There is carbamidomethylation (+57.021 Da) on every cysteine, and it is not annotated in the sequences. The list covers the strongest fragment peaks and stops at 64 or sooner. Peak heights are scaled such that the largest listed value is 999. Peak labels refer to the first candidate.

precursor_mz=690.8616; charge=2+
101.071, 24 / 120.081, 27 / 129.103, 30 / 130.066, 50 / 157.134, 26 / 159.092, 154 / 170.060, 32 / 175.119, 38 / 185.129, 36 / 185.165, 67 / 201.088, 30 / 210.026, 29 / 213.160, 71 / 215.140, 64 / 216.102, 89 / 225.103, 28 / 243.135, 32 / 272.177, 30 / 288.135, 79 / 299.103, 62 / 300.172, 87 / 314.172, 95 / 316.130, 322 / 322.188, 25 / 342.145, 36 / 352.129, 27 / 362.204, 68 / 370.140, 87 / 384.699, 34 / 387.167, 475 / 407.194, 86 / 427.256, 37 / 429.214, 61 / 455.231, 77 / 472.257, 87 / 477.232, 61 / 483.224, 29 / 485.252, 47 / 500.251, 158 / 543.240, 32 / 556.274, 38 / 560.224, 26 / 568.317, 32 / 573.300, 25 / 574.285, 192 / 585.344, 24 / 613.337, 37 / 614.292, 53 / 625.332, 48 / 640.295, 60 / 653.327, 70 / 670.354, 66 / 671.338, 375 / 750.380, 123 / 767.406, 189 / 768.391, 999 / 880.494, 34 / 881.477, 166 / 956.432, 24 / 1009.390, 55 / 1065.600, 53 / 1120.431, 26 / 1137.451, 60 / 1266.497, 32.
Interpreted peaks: 362.204 is y4, 477.232 is y5 +N(+0.98), 574.285 is y6 +P, 671.338 is y7 +P, 768.391 is y8 +P, 384.699 is y8++, 881.477 is y9 +L, 1065.600 is y11 +AI, 316.130 is b2 +WE, 387.167 is b3 +A, 500.251 is b4 +I, 613.337 is b5 +L, 129.103 is y1-H2O, 556.274 is y6-H2O, 653.327 is y7-H2O, 750.380 is y8-H2O, 288.135 is a2, 472.257 is a4, 585.344 is a5, 157.134 is internal-AI-CO, 185.129 is internal-AI, 201.088 is internal-EA, 314.172 is internal-EAI, 407.194 is internal-PPPN(+0.98), 427.256 is internal-EAIL, 159.092 is Imm-W
Call: WEAILPPPN(+0.98)GTGK
Est. probability: 0.99
Share of listed intensity explained: 67%; Bond coverage: 8 of 12; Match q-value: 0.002; Protein match: Chemotaxis protein CheV (VC_2202, Q9KQ05); Protein positions: 117-129; Organism: Vibrio cholerae; Measured neutral mass: 1379.709 Da

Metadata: Sample origin: Vibrio cholerae O1 biovar El Tor str. N16961. Sample conditions: strain: N16961; material: membrane fraction; fraction: gel band 10. Protein cleavage by trypsin. Acquisition instrument: Orbitrap Fusion Lumos.